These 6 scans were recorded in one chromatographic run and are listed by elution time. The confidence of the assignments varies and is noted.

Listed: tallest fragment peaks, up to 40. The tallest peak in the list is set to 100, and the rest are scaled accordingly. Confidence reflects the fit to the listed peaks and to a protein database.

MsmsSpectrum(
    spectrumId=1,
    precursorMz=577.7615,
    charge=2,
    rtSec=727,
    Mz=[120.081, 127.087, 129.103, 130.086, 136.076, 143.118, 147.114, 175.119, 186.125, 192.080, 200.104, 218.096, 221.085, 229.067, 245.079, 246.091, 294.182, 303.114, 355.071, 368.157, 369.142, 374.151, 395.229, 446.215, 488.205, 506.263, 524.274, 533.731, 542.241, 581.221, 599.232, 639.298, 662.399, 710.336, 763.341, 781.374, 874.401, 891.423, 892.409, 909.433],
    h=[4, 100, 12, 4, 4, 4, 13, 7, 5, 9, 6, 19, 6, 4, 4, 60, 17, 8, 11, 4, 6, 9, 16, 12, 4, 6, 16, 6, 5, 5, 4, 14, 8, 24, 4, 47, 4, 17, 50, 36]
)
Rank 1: [Carbamyl]-AMQAADETFK, probability 35%; else something unlisted, probability 65%
Ions assigned: 120.081 immonium F, 129.103 y1-H2O, 130.086 y1-NH3, 147.114 y1, 200.104 internal-QA, 218.096 a2, 245.079 internal-DE, 246.091 b2, 294.182 y2, 374.151 b3, 395.229 y3, 446.215 y8-H2O(2+), 506.263 y4-H2O, 524.274 y4, 639.298 y5, 710.336 y6, 781.374 y7, 891.423 y8-H2O, 892.409 y8-NH3, 909.433 y8

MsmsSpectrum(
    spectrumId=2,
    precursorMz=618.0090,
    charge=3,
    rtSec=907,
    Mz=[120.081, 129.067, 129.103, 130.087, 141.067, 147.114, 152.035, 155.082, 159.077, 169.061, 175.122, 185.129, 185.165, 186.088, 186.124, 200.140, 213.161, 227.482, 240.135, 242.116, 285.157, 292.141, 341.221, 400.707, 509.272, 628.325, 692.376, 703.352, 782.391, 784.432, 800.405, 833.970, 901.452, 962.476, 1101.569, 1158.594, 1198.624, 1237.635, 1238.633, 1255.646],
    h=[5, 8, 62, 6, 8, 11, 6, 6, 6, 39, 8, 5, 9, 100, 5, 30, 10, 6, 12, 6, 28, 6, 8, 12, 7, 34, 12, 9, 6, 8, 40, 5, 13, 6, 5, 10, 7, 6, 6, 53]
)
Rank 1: GQVLAKPGSITPH[Carbamidomethyl]TNFK, probability 90%
Bonds covered: 11 of 16
Ions assigned: 120.081 immonium F, 129.103 y1-H2O, 130.087 y1-NH3, 147.114 y1, 155.082 internal-PG, 169.061 b2-NH3, 185.129 internal-LA, 185.165 internal-VL-CO, 186.088 b2, 200.140 internal-AK, 213.161 internal-VL, 242.116 internal-PGS, 285.157 b3, 292.141 internal-PH[Carbamidomethyl], 341.221 internal-QVL, 400.707 y6(2+), 509.272 y4, 628.325 y11(2+), 692.376 y12(2+), 703.352 y5, 782.391 y6-H2O, 784.432 y14(2+), 800.405 y6, 833.970 y15(2+), 901.452 y7, 1101.569 y9, 1158.594 y10, 1237.635 y11-H2O, 1238.633 y11-H2O iso1, 1255.646 y11

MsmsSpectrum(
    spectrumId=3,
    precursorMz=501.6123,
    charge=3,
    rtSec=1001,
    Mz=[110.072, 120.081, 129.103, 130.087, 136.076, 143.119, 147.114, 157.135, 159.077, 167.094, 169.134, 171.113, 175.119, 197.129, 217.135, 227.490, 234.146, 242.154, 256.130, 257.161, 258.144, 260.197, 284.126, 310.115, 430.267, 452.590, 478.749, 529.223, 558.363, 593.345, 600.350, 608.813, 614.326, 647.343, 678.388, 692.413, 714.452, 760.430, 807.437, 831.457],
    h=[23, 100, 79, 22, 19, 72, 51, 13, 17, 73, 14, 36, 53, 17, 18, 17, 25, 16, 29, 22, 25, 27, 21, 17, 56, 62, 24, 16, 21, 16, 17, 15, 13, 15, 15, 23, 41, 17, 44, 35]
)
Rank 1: [Carbamidomethyl]-FPETSGIGVKPVSK, probability 25%; else FPE[Carbamidomethyl]TSGIGVKPVSK, probability 15%; else something unlisted, probability 60%
The peaks do not settle the modification site.
Ions assigned, assuming the first: 120.081 immonium F, 129.103 y1-H2O, 130.087 y1-NH3, 147.114 y1, 234.146 y2, 258.144 internal-SGI, 430.267 y4, 558.363 y5, 714.452 y7

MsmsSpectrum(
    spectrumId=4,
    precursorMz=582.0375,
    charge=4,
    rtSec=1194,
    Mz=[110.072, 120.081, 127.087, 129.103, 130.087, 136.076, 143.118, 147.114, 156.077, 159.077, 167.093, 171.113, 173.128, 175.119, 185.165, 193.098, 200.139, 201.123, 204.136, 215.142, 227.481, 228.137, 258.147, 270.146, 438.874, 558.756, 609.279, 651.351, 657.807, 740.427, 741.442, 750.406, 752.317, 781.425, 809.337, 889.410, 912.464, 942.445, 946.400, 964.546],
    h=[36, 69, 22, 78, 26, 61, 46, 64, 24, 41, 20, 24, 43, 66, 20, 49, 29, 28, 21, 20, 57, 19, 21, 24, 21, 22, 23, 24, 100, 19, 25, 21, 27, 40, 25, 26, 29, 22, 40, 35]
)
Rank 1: GEQKPALGMVPTAVHGFEED[Carbamidomethyl]R, probability 15%; else GEQKPALGMVPTAVHGFE[Carbamidomethyl]EDR, probability 10%; else GEQKPALGMVPTAVHGFEE[Carbamidomethyl]DR, probability 10%; else something unlisted, probability 65%
The peaks do not settle the modification site.
Ions assigned, assuming the first: 110.072 immonium H, 120.081 immonium F, 159.077 a2, 175.119 y1, 270.146 internal-PTA, 438.874 y11(3+), 558.756 y9(2+), 609.279 y10(2+), 657.807 y11(2+), 752.317 y5, 781.425 b8, 809.337 y6, 912.464 b9, 946.400 y7

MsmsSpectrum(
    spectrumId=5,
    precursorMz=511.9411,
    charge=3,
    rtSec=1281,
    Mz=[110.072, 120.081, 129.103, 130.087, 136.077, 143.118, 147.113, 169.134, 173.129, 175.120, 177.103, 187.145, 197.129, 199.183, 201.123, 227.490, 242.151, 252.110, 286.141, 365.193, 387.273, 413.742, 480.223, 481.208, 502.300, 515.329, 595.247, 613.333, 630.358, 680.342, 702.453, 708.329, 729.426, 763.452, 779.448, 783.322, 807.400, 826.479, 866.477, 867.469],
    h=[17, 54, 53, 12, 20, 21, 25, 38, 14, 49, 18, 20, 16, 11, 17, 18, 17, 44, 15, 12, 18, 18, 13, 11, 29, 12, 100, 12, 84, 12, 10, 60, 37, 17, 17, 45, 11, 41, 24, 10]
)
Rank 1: [Carbamidomethyl]-GHLDDIPVQDIVR, probability 40%; else GH[Carbamidomethyl]LDDIPVQDIVR, probability 30%; else something unlisted, probability 30%
The peaks do not settle the modification site.
Ions assigned, assuming the first: 110.072 immonium H, 169.134 internal-PV-CO, 175.120 y1, 197.129 internal-PV, 252.110 b2, 365.193 b3, 387.273 y3, 413.742 y7(2+), 480.223 b4, 481.208 internal-HLDD, 502.300 y4, 595.247 b5, 613.333 y5-NH3, 630.358 y5, 680.342 b12(2+), 708.329 b6, 729.426 y6, 826.479 y7

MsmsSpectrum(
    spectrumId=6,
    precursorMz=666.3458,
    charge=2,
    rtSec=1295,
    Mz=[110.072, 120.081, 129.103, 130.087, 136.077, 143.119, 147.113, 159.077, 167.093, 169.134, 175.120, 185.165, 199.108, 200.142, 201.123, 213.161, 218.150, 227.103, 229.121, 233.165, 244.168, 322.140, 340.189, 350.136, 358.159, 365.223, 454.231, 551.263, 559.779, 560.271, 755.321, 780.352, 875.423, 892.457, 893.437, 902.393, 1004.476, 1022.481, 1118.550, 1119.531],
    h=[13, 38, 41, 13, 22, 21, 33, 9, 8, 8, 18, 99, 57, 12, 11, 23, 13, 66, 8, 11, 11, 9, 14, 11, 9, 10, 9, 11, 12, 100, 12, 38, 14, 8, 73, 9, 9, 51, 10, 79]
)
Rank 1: VLPELND[Carbamidomethyl]EFAK, probability 45%; else VLPELNDE[Carbamidomethyl]FAK, probability 30%; else something unlisted, probability 25%
The peaks do not settle the modification site.
Ions assigned, assuming the first: 120.081 immonium F, 129.103 y1-H2O, 130.087 y1-NH3, 147.113 y1, 185.165 a2, 199.108 internal-PE-CO, 200.142 y2-H2O, 201.123 y2-NH3, 213.161 b2, 218.150 y2, 227.103 internal-PE, 340.189 internal-LPE, 365.223 y3, 454.231 internal-PELN, 551.263 y9-H2O(2+), 560.271 y9(2+), 755.321 internal-PELND[Carbamidomethyl]E, 780.352 y6, 875.423 y7-H2O, 893.437 y7, 1004.476 y8-H2O, 1022.481 y8, 1119.531 y9

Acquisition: The digest was prepared with trypsin. Which instrument and fragmentation? Q Exactive HF and HCD.